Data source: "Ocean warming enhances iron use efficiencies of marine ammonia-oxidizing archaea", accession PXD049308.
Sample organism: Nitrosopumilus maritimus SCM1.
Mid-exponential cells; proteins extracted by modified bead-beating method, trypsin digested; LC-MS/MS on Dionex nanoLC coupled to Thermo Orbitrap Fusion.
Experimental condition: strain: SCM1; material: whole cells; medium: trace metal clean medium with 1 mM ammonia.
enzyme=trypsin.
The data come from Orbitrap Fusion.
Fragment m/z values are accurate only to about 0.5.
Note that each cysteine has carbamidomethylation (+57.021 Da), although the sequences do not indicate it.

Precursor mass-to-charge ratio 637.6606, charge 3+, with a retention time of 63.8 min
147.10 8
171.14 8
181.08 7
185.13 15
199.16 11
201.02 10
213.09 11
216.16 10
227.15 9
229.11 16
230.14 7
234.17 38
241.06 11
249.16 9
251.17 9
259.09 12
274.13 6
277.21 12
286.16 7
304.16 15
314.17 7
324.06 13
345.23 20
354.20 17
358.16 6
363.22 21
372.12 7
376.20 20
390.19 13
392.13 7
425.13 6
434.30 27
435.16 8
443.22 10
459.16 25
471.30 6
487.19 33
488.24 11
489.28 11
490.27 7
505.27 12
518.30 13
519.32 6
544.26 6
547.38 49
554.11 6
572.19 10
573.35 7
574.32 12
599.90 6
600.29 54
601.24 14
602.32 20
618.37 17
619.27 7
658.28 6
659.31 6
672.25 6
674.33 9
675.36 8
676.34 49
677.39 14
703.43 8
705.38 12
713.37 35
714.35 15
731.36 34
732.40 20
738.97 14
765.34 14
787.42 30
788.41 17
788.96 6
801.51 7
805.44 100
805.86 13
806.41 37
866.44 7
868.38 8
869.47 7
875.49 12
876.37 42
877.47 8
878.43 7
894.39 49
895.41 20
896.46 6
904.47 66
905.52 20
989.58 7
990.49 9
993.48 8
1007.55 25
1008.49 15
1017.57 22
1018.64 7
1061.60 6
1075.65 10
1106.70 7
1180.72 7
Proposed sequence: EPDYLLYLVEELAESK
Confidence: 0.99
Modified residues: none
Intensity explained: 62%
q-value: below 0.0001
Source protein: Phosphoesterase DHHA1 (Nmar_1098, A9A4L6)
Position in protein: 234-249
Organism: Nitrosopumilus maritimus
Observed mass: 1909.960 Da
Matched peaks: 147.10: y1, 199.16: a2, 216.16: y2-H2O, 227.15: b2, 234.17: y2, 274.13: y5++, 314.17: a3, 324.06: b3-H2O, 345.23: y3-H2O, 363.22: y3, 434.30: y4, 435.16: y4 iso1, 487.19: b4-H2O, 488.24: b4-H2O iso1, 505.27: b4, 547.38: y5, 600.29: b5-H2O, 601.24: b5-H2O iso1, 618.37: b5 or b10++, 658.28: y6-H2O, 659.31: y6-NH3, 676.34: y6, 677.39: y6 iso1, 703.43: a6, 713.37: b6-H2O, 714.35: b6-H2O iso1, 731.36: b6, 732.40: b6 iso1, 787.42: y7-H2O, 805.44: y7, 866.44: a7, 876.37: b7-H2O, 877.47: b7-H2O iso1, 894.39: b7, 895.41: b7 iso1, 904.47: y8, 905.52: y8 iso1, 989.58: b8-H2O, 1007.55: b8, 1008.49: b8 iso1, 1017.57: y9, 1018.64: y9 iso1, 1106.70: b9, 1180.72: y10